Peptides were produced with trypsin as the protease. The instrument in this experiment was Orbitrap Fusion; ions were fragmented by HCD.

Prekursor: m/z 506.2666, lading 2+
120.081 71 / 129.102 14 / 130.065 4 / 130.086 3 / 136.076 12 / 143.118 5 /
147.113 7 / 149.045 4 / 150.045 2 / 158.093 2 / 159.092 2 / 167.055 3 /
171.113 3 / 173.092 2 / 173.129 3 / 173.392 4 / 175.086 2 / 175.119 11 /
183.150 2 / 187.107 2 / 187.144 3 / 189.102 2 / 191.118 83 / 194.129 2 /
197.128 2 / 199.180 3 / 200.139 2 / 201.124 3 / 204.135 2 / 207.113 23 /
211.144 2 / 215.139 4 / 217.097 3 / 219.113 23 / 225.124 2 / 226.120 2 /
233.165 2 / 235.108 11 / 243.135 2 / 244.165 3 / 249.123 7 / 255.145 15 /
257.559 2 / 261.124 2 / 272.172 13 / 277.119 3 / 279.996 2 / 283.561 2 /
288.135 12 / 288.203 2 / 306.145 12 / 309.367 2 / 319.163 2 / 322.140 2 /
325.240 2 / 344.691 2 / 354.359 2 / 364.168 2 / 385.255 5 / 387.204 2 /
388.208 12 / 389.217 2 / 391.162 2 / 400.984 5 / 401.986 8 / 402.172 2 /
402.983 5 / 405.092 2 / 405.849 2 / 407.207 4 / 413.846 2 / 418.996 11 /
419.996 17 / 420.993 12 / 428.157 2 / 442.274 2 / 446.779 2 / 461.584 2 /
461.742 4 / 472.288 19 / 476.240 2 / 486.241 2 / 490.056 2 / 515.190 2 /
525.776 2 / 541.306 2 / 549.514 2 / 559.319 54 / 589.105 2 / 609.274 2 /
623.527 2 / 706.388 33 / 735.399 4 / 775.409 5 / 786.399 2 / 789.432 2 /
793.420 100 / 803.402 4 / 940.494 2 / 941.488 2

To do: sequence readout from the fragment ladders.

Precursor record: m/z 506.2666 | charge 2+ | neutral mass 1010.519 Da.

We read the y series from the C-terminus, starting from water plus a proton (19.018):
y1 175.119: +156.101 = R
y2 272.172: +97.053 = P
y3 385.255: +113.083 = L/I
y4 472.288: +87.033 = S
y5 559.319: +87.031 = S
y6 706.388: +147.069 = F
y7 793.420: +87.032 = S
y8 940.494: +147.074 = F
Last y ion to whole peptide (MH+): 71.03 = A

b ions read from the N-terminal end; the starting point is a proton (1.007):
b2 219.113: +218.106 = a gap consistent with A + F
b3 306.145: +87.032 = S

The matched peptide reads AFSFSSLPR and has a calculated mass of 1010.519 Da. The ladders do not distinguish L from I.

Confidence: firm, 99%
Labelled peaks:
793.420 → y7
191.118 → a2
120.081 → imm F
559.319 → y5
706.388 → y6
219.113 → b2
207.113 → FS-CO internal
472.288 → y4
255.145 → y2-NH3
272.172 → y2
388.208 → y7-H2O++
306.145 → b3
288.135 → b3-H2O
235.108 → FS internal
175.119 → y1
385.255 → y3
775.409 → y7-H2O
461.742 → y8-H2O++
201.124 → SL internal
173.129 → SL-CO internal
217.097 → FS-H2O internal
211.144 → LP internal
344.691 → y6-H2O++
940.494 → y8
183.150 → LP-CO internal
158.093 → y1-NH3
541.306 → y5-H2O
322.140 → SFS internal